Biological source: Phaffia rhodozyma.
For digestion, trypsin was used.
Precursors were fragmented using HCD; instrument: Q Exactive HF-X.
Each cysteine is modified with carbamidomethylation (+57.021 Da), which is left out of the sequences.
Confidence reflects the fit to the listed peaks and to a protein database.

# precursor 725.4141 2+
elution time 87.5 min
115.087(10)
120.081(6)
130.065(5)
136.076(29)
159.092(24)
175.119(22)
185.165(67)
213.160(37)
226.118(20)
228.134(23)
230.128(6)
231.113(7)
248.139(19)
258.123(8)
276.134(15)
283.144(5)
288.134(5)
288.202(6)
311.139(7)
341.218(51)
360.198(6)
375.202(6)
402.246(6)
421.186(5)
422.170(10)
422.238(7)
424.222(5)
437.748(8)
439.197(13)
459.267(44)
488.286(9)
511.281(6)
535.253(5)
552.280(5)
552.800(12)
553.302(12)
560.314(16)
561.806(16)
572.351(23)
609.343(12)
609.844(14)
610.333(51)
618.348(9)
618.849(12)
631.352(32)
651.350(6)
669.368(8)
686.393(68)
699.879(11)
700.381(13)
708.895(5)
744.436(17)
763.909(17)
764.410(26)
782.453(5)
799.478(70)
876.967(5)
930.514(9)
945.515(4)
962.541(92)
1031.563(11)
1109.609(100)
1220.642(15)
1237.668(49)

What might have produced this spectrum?
1. IVQFYLNLGNIR (prob. 0.99)

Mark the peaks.
- y1+, 175.119
- y2+, 288.202
- y3+, 402.246
- y4+, 459.267
- y5+, 572.351
- y6+, 686.393
- y7+, 799.478
- y8+, 962.541
- y9+, 1109.609
- y10+, 1237.668
- b2+, 213.160
- b3+, 341.218
- b4+, 488.286
- b5+, 651.350
- y6-NH3+, 669.368
- y7-NH3+, 782.453
- y8-NH3+, 945.515
- y10-NH3+, 1220.642
- b9-NH3+, 1031.563
- a2+, 185.165
- int VQ, 228.134
- int QF-CO, 248.139
- int QF, 276.134
- int FY-CO, 283.144
- int FY, 311.139
- int VQF, 375.202
- int FYL, 424.222
- int QFY, 439.197
- int QFYL, 552.280
- Imm-F, 120.081
- Imm-Y, 136.076
Further peaks fit a co-eluting peptide: LVRPSSPHFTIYQPQITWLASIANR/4 at m/z 724.65, with y3+ 360.198, y5+ 560.314, y6+ 631.352, y7+ 744.436, y8+ 930.514